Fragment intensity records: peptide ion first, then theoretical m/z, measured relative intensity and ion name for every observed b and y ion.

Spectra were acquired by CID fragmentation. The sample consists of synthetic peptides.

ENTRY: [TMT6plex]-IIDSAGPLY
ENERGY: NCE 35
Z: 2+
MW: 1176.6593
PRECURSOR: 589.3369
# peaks
182.081 (0.10) (y1); 295.165 (0.07) (y2); 343.254 (0.10) (b1); 392.218 (0.57) (y3); 449.239 (0.50) (y4); 456.338 (0.53) (b2); 520.277 (0.17) (y5); 571.365 (0.63) (b3);
607.309 (0.03) (y6); 658.397 (0.17) (b4); 729.434 (0.60) (b5); 786.456 (1.00) (b6); 883.509 (0.10) (b7); 996.593 (0.53) (b8)

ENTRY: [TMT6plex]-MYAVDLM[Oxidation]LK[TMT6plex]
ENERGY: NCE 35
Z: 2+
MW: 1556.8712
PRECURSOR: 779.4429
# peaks
361.211 (0.23) (b1); 376.276 (0.20) (y1); 489.360 (0.16) (y2); 524.274 (0.20) (b2); 595.311 (0.28) (b3); 636.395 (0.08) (y3); 694.380 (0.31) (b4); 749.479 (0.64) (y4);
809.406 (1.00) (b5); 864.506 (0.22) (y5); 922.491 (0.20) (b6); 963.575 (0.11) (y6); 1034.612 (0.13) (y7); 1069.526 (0.09) (b7); 1182.610 (0.10) (b8); 1197.675 (0.16) (y8)

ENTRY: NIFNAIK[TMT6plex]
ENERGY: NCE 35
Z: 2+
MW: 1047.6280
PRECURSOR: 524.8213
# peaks
228.134 (0.15) (b2); 375.203 (0.17) (b3); 376.276 (1.00) (y1); 411.258 (0.28) (y5^2); 467.800 (0.03) (y6^2); 489.246 (0.74) (b4); 560.397 (0.62) (y3); 673.367 (0.32) (b6);
674.440 (0.48) (y4); 821.508 (0.50) (y5)

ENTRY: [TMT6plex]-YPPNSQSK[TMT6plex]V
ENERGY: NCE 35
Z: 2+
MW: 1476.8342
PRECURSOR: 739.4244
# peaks
393.234 (0.37) (b1); 475.344 (0.02) (y2); 490.286 (0.02) (b2); 494.785 (0.05) (y7^2); 543.311 (1.00) (y8^2); 562.376 (0.05) (y3); 680.885 (0.11) (b8^2); 690.435 (0.07) (y4);
701.382 (0.02) (b4); 777.467 (0.04) (y5); 891.510 (0.04) (y6); 916.473 (0.01) (b6); 988.562 (0.07) (y7); 1085.615 (0.82) (y8)